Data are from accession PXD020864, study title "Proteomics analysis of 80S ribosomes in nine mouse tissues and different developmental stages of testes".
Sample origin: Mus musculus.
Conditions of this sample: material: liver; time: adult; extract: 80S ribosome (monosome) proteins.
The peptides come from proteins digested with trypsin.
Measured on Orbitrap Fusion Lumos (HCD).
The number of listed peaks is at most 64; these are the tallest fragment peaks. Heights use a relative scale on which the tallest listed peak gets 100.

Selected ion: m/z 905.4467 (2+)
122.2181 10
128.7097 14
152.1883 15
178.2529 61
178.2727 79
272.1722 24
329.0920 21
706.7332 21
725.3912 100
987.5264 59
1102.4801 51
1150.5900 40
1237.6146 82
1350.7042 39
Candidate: EC[+57.0215]GLLSYYVPQVEPR
Certainty: fairly high, 90%
Precursor error: +1.2 ppm | Backbone bonds with an ion: 6 of 14 | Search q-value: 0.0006 | From protein: Small ribosomal subunit protein mS40 (Mrps18b, Q99N84) | Position in protein: 157-171 | Observed mass: 1808.879 Da | Residues the ladder does not order: E1-L4, Y8-V9, P10-E13, P14-R15
Ion assignments:
122.2181 10 ?
128.7097 14 ?
152.1883 15 ?
178.2529 61 ?
178.2727 79 ?
272.1722 24 y2
329.0920 21 b3-H2O
706.7332 21 ?
725.3912 100 y6
987.5264 59 y8
1102.4801 51 ?
1150.5900 40 y9
1237.6146 82 y10
1350.7042 39 y11